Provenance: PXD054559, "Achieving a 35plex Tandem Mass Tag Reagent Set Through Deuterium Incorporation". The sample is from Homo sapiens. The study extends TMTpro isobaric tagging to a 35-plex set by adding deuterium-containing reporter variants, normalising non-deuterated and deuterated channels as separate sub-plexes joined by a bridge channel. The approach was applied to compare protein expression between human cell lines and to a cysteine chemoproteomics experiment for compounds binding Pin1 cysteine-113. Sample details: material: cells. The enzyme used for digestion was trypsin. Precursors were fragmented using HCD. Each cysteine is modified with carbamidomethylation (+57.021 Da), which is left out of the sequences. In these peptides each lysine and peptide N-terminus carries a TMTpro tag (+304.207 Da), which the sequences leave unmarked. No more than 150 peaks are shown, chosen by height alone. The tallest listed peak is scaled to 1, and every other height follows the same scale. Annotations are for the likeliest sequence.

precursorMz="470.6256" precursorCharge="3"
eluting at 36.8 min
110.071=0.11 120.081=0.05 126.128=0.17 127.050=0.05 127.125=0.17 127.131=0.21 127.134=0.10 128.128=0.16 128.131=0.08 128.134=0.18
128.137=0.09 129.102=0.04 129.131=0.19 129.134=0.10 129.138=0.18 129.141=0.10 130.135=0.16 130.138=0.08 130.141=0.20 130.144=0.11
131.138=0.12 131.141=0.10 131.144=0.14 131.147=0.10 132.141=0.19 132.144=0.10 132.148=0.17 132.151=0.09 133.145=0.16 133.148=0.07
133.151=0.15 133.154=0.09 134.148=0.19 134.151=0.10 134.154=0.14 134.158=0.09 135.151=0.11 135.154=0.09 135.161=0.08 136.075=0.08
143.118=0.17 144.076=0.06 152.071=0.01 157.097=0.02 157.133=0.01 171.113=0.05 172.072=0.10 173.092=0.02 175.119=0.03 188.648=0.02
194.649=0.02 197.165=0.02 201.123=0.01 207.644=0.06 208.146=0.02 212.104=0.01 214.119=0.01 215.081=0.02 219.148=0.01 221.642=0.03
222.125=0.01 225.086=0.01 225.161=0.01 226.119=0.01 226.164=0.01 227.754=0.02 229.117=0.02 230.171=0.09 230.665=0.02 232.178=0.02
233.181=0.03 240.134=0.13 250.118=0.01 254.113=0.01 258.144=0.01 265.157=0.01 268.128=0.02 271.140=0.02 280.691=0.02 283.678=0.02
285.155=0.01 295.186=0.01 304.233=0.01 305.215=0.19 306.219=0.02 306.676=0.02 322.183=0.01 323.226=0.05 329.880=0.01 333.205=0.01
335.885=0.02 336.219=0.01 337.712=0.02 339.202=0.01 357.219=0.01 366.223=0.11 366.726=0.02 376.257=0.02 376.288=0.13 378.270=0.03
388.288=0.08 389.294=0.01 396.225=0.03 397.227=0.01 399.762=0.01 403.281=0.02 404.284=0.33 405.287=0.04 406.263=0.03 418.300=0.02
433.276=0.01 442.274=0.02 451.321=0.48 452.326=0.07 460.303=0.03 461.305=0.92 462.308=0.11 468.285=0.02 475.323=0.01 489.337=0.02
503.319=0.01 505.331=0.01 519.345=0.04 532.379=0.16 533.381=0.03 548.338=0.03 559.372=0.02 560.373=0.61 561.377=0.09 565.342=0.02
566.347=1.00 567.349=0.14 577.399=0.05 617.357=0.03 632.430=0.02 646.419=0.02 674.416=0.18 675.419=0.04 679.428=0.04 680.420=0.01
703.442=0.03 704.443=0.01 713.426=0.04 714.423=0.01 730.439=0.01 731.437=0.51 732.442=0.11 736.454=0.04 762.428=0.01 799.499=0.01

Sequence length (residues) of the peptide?
Its length is 8 residues.

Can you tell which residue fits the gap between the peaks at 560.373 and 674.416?
With a residue mass of 114.043, asparagine (N) matches the gap of 114.043.

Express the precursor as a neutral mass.
First m/z − 1.00728, then × 3: 1408.855 Da.

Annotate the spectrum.
* 126.128 = reporter ion
* 127.125 = reporter ion
* 127.131 = reporter ion
* 127.134 = reporter ion
* 128.128 = reporter ion
* 128.131 = reporter ion
* 128.134 = reporter ion
* 128.137 = reporter ion
* 129.102 = internal GV-CO
* 129.131 = reporter ion
* 129.134 = reporter ion
* 129.138 = reporter ion
* 129.141 = reporter ion
* 130.135 = reporter ion
* 130.138 = reporter ion
* 130.141 = reporter ion
* 130.144 = reporter ion
* 131.138 = reporter ion
* 131.141 = reporter ion
* 131.144 = reporter ion
* 131.147 = reporter ion
* 132.141 = reporter ion
* 132.144 = reporter ion
* 132.148 = reporter ion
* 132.151 = reporter ion
* 133.145 = reporter ion
* 133.148 = reporter ion
* 133.151 = reporter ion
* 133.154 = reporter ion
* 134.148 = reporter ion
* 134.151 = reporter ion
* 134.154 = reporter ion
* 134.158 = reporter ion
* 135.151 = reporter ion
* 135.154 = reporter ion
* 135.161 = reporter ion
* 143.118 = internal GL-CO
* 144.076 = internal NG-CO
* 157.097 = internal GV
* 171.113 = internal GL
* 172.072 = internal NG
* 201.123 = internal LD-CO
* 214.119 = internal VN
* 226.164 = y1++
* 229.117 = internal LD
* 271.140 = internal GVN
* 283.678 = y2++
* 285.155 = internal NGL
* 305.215 = intact tag
* 306.219 = intact tag isotope
* 376.288 = a1
* 404.284 = b1
* 405.287 = b1 isotope
* 451.321 = y1
* 452.326 = y1 isotope
* 461.305 = b2
* 462.308 = b2 isotope
* 532.379 = a3
* 533.381 = a3 isotope
* 548.338 = y2-H2O
* 560.373 = b3
* 561.377 = b3 isotope
* 566.347 = y2
* 567.349 = y2 isotope
* 646.419 = a4
* 674.416 = b4
* 675.419 = b4 isotope
* 679.428 = y3
* 703.442 = a5
* 704.443 = a5 isotope
* 713.426 = b5-H2O
* 714.423 = b5-H2O isotope
* 731.437 = b5
* 732.442 = b5 isotope
* 736.454 = y4

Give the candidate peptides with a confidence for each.
1) VGVNGLDK (0.99)

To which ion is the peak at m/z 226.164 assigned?
m/z 226.164 is y1++: the last residue (K), charge 2+.